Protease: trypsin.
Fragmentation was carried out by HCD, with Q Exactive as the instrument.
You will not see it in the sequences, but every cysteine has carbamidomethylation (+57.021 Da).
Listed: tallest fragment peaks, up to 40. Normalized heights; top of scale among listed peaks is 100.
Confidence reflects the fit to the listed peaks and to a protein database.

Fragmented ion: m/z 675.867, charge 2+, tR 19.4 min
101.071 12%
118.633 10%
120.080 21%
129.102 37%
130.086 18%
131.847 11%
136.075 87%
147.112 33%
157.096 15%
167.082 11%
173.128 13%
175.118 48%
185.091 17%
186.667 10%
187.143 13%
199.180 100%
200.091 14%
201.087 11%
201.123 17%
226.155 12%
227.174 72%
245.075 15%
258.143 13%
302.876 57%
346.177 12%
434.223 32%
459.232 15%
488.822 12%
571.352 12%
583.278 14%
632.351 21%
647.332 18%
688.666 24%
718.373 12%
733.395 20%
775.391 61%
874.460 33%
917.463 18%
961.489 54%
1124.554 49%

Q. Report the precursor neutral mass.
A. Taking the proton mass 1.00728 off the m/z and then multiplying by 2 gives 1349.719 Da.

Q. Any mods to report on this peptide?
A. No, none to report.

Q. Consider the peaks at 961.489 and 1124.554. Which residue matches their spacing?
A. The spacing comes out at 163.065. That corresponds to tyrosine (Y), residue mass 163.063.

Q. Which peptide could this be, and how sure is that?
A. LLYSVGANVSAEK [very high, 99%]

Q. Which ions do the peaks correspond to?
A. a(2) at 199.180, imm(Y) at 136.075, b(2) at 227.174, y(8) at 775.391, y(10) at 961.489, y(11) at 1124.554, y(1)-H2O at 129.102, y(9) at 874.460, y(1) at 147.112, y(4) at 434.223, y(1)-NH3 at 130.086, y(6) at 647.332, int VG at 157.096, y(2)-H2O at 258.143, y(7) at 718.373, int AE at 201.087

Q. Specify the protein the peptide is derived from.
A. von Willebrand factor A domain-containing protein 8 (Vwa8, Q8CC88), residues 276 to 288.

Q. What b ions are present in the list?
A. b2.

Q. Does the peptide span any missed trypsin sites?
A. It has none.

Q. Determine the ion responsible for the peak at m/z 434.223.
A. It is y(4) at m/z 434.223: the last 4 residues (SAEK), charge 1+.